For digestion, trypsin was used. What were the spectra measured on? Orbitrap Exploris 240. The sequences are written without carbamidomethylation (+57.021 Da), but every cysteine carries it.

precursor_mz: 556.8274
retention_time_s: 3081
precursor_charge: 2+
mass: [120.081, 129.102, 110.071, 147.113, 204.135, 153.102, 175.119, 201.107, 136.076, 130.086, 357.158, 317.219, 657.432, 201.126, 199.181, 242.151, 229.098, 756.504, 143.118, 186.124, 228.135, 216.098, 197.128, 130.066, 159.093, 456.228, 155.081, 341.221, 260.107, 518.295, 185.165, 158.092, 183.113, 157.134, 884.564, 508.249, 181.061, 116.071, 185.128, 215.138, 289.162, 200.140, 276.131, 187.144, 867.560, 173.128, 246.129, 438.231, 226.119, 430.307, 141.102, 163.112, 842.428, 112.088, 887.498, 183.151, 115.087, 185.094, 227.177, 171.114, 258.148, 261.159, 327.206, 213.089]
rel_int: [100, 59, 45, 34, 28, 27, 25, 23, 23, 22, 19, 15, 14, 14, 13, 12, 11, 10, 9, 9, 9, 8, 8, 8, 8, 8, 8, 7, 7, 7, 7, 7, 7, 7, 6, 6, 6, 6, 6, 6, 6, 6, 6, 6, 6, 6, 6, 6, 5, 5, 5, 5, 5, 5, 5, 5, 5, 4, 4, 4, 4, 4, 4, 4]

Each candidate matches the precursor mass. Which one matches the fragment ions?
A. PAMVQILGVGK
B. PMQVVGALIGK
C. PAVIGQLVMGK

B, i.e. PMQVVGALIGK.

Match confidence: very strong, 99%
Fragment assignments: 147.113 is y1 +K, 204.135 is y2 +G, 317.219 is y3 +I, 430.307 is y4 +L, 657.432 is y7 +VGA, 756.504 is y8 +V, 884.564 is y9 +Q, 229.098 is b2 +PM, 357.158 is b3 +Q, 456.228 is b4 +V, 129.102 is y1-H2O, 130.086 is y1-NH3, 186.124 is y2-H2O, 201.107 is a2, 228.135 is int(VGA), 242.151 is int(GAL), 327.206 is int(QVV), 341.221 is int(VGAL)